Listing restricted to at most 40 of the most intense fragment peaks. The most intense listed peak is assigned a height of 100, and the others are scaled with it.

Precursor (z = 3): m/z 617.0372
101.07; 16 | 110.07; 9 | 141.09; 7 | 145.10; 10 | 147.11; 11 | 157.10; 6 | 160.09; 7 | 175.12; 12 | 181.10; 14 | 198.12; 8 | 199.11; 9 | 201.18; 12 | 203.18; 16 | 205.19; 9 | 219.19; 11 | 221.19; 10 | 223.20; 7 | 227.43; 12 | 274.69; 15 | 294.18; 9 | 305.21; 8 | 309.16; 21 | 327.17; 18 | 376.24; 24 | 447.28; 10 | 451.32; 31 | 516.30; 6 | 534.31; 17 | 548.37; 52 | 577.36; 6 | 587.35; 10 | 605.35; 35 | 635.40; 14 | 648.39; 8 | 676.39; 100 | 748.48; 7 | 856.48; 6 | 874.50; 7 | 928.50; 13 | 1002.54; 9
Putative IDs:
1. [iTRAQ8plex]-AASAAPTQVLSPK[iTRAQ8plex] (0.99)
Modified residues: an iTRAQ 8-plex tag on the N-terminus and an iTRAQ 8-plex tag on K13; Intensity explained: 72%; Order not shown by the fragments: P6-T7
Interpreted peaks:
101.07,immonium Q
181.10,internal-PT-H2O
199.11,internal-PT
274.69,y2++
305.21,tag ion
309.16,internal-PTQ-H2O
327.17,internal-PTQ
376.24,b1
447.28,b2
451.32,y1
516.30,b3-H2O
534.31,b3
548.37,y2
577.36,a4
587.35,b4-H2O
605.35,b4
635.40,y3
648.39,a5
676.39,b5
748.48,y4
856.48,b7-H2O
874.50,b7
1002.54,b8

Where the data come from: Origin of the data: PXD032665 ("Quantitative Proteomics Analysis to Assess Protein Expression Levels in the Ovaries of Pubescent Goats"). This sample is of Capra hircus origin. Experimental condition: strain: Anhui white goat; material: ovary; itraq mix: prepubertal and pubertal ovaries. For digestion, trypsin was used. Acquired on Q Exactive HF.